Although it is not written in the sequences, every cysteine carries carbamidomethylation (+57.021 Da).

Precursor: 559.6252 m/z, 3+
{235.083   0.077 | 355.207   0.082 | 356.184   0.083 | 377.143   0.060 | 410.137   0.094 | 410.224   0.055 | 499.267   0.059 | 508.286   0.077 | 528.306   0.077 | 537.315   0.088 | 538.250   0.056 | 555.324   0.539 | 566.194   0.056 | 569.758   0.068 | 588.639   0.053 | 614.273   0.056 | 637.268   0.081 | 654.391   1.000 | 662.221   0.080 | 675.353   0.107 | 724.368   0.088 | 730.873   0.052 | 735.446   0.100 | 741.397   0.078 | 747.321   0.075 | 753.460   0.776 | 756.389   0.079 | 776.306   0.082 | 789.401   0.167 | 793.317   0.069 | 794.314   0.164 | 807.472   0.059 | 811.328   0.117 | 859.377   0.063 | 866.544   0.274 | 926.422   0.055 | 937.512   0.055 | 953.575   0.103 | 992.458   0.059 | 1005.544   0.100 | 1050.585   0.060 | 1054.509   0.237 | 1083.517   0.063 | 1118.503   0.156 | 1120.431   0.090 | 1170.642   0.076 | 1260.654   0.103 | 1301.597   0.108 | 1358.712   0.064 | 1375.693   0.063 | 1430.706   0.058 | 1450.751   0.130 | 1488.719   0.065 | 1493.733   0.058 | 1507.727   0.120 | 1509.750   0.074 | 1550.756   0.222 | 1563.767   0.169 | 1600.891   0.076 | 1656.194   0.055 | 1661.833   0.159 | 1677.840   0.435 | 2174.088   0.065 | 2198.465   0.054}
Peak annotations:
355.207  y3
555.324  y5
654.391  y6
753.460  y7
866.544  y8
953.575  y9
1563.767  y14
637.268  b5
811.328  b7
537.315  y5-H2O
735.446  y7-H2O
793.317  b7-H2O
1375.693  b13-H2O
377.143  internal-NFD
410.137  internal-FDM[+15.9949]
Peptide: INFDM[+15.9949]SSLVVSLAHK (0.99)
Molecular formula: C74H121N19O23S
Precursor error: -3.9 ppm
Source protein: DNA-directed RNA polymerase I subunit RPA1 (Polr1a, O35134)
Location: 1533-1547
Organism: Mus musculus

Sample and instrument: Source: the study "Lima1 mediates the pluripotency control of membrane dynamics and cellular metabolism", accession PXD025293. Source species: Mus musculus. Sample details: treatment: proximity-dependent biotinylation of Lima1 interactors; extract: anti-biotin antibody enrichment of biotinylated peptides. The sample was digested using trypsin. What were the spectra measured on? timsTOF Pro. Fragments with a clear isotope pattern were recalculated as singly charged ions.